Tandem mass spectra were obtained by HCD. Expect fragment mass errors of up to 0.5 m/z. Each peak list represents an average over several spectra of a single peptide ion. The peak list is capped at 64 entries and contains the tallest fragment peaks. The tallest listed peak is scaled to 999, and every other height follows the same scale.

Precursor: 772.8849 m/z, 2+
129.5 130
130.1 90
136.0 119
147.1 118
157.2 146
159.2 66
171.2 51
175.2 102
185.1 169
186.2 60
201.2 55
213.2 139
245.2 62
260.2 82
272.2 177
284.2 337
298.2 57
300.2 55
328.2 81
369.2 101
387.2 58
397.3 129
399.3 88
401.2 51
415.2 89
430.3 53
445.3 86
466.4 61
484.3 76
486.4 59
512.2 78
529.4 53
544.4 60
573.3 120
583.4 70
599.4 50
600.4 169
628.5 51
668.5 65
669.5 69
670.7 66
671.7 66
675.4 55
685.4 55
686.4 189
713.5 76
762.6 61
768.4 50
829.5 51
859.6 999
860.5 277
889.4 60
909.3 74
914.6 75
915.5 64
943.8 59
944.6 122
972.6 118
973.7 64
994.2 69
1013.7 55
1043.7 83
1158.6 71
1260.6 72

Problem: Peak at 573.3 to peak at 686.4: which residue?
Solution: For a gap of 113.1, the match is leucine or isoleucine (L/I), with residue mass 113.1.

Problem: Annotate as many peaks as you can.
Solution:
y1-17: 130.1
y1 or a2: 147.1
b2-18: 157.2
b2: 175.2
y2: 260.2
b3-18: 272.2
b4-18: 369.2
b4: 387.2
y8^2+: 430.3
y4: 445.3
b5-18: 484.3
y5: 544.4
b6: 573.3
y12^2+: 628.5
b7-18: 668.5
y6: 675.4
b7: 686.4
y7: 762.6
y8: 859.6
y8 isotope: 860.5
y9: 972.6
y9 isotope: 973.7
y10: 1043.7
y11: 1158.6

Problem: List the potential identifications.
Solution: SSDPDALPSMVNAIK - confident

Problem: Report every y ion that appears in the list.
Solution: y2, y4, y5, y6, y7, y8, y9, y10, y11 and y12.

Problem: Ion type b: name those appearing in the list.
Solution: b2, b4, b6 and b7.